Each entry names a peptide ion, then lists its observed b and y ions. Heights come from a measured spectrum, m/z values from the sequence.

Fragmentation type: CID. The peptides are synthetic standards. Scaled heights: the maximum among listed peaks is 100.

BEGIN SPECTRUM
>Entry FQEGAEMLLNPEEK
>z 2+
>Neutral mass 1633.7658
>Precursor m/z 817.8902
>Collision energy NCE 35
m/z, abundance %, label
276.134, 16.0, b2
405.177, 10.0, b3
462.198, 2.0, b4
502.251, 83.0, y4
533.235, 6.0, b5
615.805, 3.0, y11^2
616.294, 100.0, y5
662.278, 12.0, b6
680.327, 6.0, y12^2
729.378, 54.0, y6
793.319, 14.0, b7
842.462, 32.0, y7
906.403, 24.0, b8
973.502, 33.0, y8
1019.487, 51.0, b9
1102.545, 25.0, y9
1133.530, 41.0, b10
1173.582, 6.0, y10
1230.582, 21.0, b11
1359.625, 38.0, b12
1488.667, 6.0, b13
END SPECTRUM

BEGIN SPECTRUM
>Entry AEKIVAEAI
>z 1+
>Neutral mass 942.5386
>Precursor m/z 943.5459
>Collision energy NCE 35
m/z, abundance %, label
329.182, 2.0, b3
442.266, 13.0, b4
502.287, 1.0, y5
541.334, 35.0, b5
612.372, 49.0, b6
615.371, 2.0, y6
741.414, 54.0, b7
743.466, 8.0, y7
812.451, 100.0, b8
END SPECTRUM

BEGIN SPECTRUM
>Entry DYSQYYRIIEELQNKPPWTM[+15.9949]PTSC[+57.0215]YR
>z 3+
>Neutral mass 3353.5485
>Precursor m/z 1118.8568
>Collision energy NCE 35
m/z, abundance %, label
585.245, 2.1, y4
657.784, 4.2, y10^2
666.317, 4.2, b10^2
706.310, 60.4, y11^2
730.838, 6.2, b11^2
770.358, 6.2, y12^2
783.345, 25.0, y6
827.379, 4.2, y13^2
851.410, 4.2, b13^2
908.431, 4.2, b14^2
930.381, 8.3, y7
947.951, 10.4, y15^2
972.479, 4.2, b15^2
976.416, 6.2, b7
1012.472, 18.8, y16^2
1021.005, 20.8, b16^2
1031.428, 6.2, y8
1076.993, 6.2, y17^2
1089.500, 12.5, b8
1162.571, 4.2, b18^2
1202.584, 22.9, b9
1213.095, 2.1, b19^2
1217.508, 4.2, y9
1286.612, 6.2, b20^2
1314.561, 14.6, y10
1331.627, 27.1, b10
1349.659, 20.8, y21^2
1411.613, 100.0, y11
1460.669, 33.3, b11
1539.708, 2.1, y12
1573.753, 25.0, b12
1590.726, 4.2, b25^2
1701.812, 22.9, b13
1815.855, 12.5, b14
1943.950, 33.3, b15
END SPECTRUM

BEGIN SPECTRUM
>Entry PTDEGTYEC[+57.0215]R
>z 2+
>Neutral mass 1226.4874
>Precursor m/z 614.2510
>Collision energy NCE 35
m/z, abundance %, label
175.119, 1.0, y1
199.108, 10.0, b2
314.135, 21.0, b3
335.150, 36.0, y2
443.177, 34.0, b4
457.687, 1.0, y7^2
464.192, 25.0, y3
500.199, 5.0, b5
515.201, 4.0, y8^2
565.725, 19.0, y9^2
601.246, 22.0, b6
627.255, 35.0, y4
728.303, 31.0, y5
764.310, 5.0, b7
785.325, 100.0, y6
893.352, 14.0, b8
914.367, 40.0, y7
1029.394, 91.0, y8
1053.383, 3.0, b9
1130.442, 42.0, y9
END SPECTRUM

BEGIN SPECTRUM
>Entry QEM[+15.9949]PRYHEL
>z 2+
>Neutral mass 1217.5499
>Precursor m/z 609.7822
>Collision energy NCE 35
m/z, abundance %, label
258.108, 10.0, b2
479.714, 20.0, b7^2
481.232, 10.0, y7^2
544.235, 100.0, b8^2
545.753, 10.0, y8^2
814.421, 30.0, y6
958.420, 20.0, b7
961.456, 20.0, y7
END SPECTRUM

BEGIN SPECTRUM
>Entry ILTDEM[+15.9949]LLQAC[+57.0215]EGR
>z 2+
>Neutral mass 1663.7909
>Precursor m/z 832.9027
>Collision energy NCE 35
m/z, abundance %, label
328.223, 2.0, b3
361.183, 8.0, y3
443.250, 2.0, b4
521.214, 36.0, y4
572.293, 3.0, b5
592.251, 70.0, y5
611.781, 1.0, y10^2
669.295, 2.0, y11^2
719.328, 10.0, b6
720.309, 100.0, y6
776.361, 6.0, y13^2
945.496, 23.0, b8
946.477, 27.0, y8
1073.555, 26.0, b9
1093.513, 14.0, y9
1144.592, 18.0, b10
1222.555, 8.0, y10
1304.622, 6.0, b11
1337.582, 8.0, y11
1433.665, 6.0, b12
1438.630, 11.0, y12
1490.687, 2.0, b13
END SPECTRUM

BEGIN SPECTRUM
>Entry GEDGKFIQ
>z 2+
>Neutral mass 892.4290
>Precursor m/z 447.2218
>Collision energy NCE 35
m/z, abundance %, label
147.076, 21.0, y1
187.071, 34.0, b2
260.160, 6.0, y2
302.098, 11.0, b3
354.190, 3.0, y6^2
359.120, 2.0, b4
374.187, 2.0, b7^2
407.229, 5.0, y3
418.711, 2.0, y7^2
487.215, 6.0, b5
535.324, 2.0, y4
592.345, 19.0, y5
634.283, 6.0, b6
707.372, 100.0, y6
747.367, 62.0, b7
END SPECTRUM

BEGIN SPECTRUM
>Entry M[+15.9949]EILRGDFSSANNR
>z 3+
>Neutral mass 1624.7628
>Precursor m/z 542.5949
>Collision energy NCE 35
m/z, abundance %, label
175.119, 6.5, y1
277.085, 14.0, b2
281.141, 5.4, y5^2
289.162, 5.4, y2
324.657, 5.4, y6^2
330.181, 4.3, b5^2
358.692, 2.1, b6^2
390.169, 22.6, b3
398.191, 8.6, y7^2
403.205, 25.8, y3
416.205, 18.3, b7^2
455.704, 2.1, y8^2
474.242, 28.0, y4
484.215, 5.4, y9^2
489.739, 16.1, b8^2
503.253, 11.8, b4
533.255, 28.0, b9^2
561.274, 46.2, y5
562.266, 31.2, y10^2
576.771, 6.5, b10^2
612.290, 9.7, b11^2
618.808, 94.6, y11^2
648.306, 35.5, y6
659.354, 9.7, b5
669.311, 5.4, b12^2
675.350, 100.0, y12^2
716.376, 4.3, b6
726.333, 16.1, b13^2
739.871, 14.0, y13^2
795.374, 8.6, y7
831.403, 8.6, b7
910.401, 1.1, y8
967.423, 2.1, y9
978.471, 6.5, b8
1065.503, 3.2, b9
END SPECTRUM

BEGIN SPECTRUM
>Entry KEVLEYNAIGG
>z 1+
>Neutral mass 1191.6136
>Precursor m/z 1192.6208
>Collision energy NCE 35
m/z, abundance %, label
470.297, 2.0, b4
599.340, 7.0, b5
762.403, 10.0, b6
876.446, 8.0, b7
947.483, 27.0, b8
1060.567, 100.0, b9
1117.589, 18.0, b10
END SPECTRUM

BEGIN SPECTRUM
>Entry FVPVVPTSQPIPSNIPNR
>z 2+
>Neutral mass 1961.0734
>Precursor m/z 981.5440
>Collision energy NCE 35
m/z, abundance %, label
386.215, 5.0, y3
443.265, 5.0, b4
542.334, 11.0, b5
710.881, 16.0, y13^2
760.415, 5.0, y14^2
797.426, 19.0, y7
827.466, 1.0, b8
858.476, 100.0, y16^2
955.525, 9.0, b9
1007.563, 16.0, y9
1135.622, 3.0, y10
1165.662, 10.0, b11
1222.654, 2.0, y11
1420.754, 51.0, y13
1519.823, 4.0, y14
1576.873, 5.0, b15
END SPECTRUM

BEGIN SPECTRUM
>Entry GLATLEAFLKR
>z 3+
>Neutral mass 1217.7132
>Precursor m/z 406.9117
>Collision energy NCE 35
m/z, abundance %, label
171.113, 7.0, b2
242.150, 2.0, b3
317.705, 1.0, y5^2
382.227, 3.0, y6^2
438.769, 4.0, y7^2
489.293, 10.0, y8^2
524.811, 100.0, y9^2
END SPECTRUM

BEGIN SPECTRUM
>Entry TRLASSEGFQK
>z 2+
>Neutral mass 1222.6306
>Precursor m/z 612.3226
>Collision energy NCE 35
m/z, abundance %, label
258.156, 29.0, b2
275.171, 10.0, y2
371.240, 3.0, b3
401.706, 3.0, b8^2
422.240, 9.0, y3
442.277, 16.0, b4
475.241, 7.0, b9^2
479.261, 66.0, y4
483.748, 3.0, y9^2
529.309, 13.0, b5
539.270, 4.0, b10^2
561.799, 4.0, y10^2
616.341, 2.0, b6
695.336, 8.0, y6
745.384, 91.0, b7
782.368, 17.0, y7
802.405, 66.0, b8
853.405, 14.0, y8
949.474, 100.0, b9
966.489, 35.0, y9
1077.532, 90.0, b10
END SPECTRUM

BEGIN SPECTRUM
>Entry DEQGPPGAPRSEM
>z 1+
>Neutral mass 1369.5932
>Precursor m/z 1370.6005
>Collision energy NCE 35
m/z, abundance %, label
619.287, 4.0, y5
690.324, 2.0, y6
747.345, 1.0, y7
752.321, 2.0, b8
844.398, 1.0, y8
941.451, 13.0, y9
998.472, 9.0, y10
1005.475, 4.0, b10
1092.507, 2.0, b11
1126.531, 23.0, y11
1221.549, 12.0, b12
1255.574, 100.0, y12
END SPECTRUM

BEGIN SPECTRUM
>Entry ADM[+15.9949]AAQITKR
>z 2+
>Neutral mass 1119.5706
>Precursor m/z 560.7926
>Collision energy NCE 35
m/z, abundance %, label
175.119, 9.5, y1
303.214, 4.8, y2
334.107, 9.5, b3
404.262, 23.8, y3
405.144, 9.5, b4
467.761, 100.0, y8^2
476.181, 9.5, b5
517.346, 19.0, y4
525.274, 14.3, y9^2
645.404, 28.6, y5
716.441, 28.6, y6
717.324, 14.3, b7
787.478, 19.0, y7
END SPECTRUM